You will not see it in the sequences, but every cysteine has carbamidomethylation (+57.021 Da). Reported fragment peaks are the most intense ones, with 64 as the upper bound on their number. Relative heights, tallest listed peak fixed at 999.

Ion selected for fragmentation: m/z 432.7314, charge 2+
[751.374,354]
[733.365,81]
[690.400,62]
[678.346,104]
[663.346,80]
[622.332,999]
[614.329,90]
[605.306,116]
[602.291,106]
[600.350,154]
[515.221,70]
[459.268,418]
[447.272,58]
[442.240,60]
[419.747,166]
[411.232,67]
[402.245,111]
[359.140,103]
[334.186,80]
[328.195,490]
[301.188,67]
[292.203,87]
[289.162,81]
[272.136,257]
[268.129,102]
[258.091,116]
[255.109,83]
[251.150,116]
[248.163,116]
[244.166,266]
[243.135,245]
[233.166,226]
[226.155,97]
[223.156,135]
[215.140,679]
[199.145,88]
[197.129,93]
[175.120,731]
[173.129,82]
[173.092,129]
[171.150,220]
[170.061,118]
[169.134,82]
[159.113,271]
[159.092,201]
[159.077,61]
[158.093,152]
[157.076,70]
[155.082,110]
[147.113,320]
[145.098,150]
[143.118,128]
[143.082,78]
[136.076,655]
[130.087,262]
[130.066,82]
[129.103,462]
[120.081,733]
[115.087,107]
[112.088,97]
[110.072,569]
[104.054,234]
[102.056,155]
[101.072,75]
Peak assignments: {"102.056": "imm(E)", "112.088": "imm(R-NH3)", "136.076": "imm(Y)", "158.093": "y1-NH3", "175.120": "y1", "215.140": "a2", "243.135": "b2", "272.136": "y2-NH3", "289.162": "y2", "402.245": "y3", "442.240": "y4-NH3", "459.268": "y4", "605.306": "y5-NH3", "622.332": "y5", "733.365": "y6-H2O", "751.374": "y6"}
Ranking:
1. IEYGINR: 0.99
Calculated mass: 863.4501 Da
Error: -2.2 ppm
Explained intensity: 40%
Protein: Theta class glutathione S-transferase (gst-2, Q1K7N7)
Residues: 171-177
Species: Neurospora crassa
Measured neutral mass: 863.448 Da
Stretches of unproven order: none

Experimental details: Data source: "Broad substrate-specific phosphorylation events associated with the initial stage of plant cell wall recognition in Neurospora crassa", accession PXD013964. Taxon: Neurospora crassa. Sample conditions: strain: FGSC 2489; genotype: wild type; medium: Vogel's salts, pre-grown on 2% sucrose; treatment: D-xylose; dose: 2 mM; time: 2 minute. Protease: trypsin. Instrument for these spectra: Q Exactive.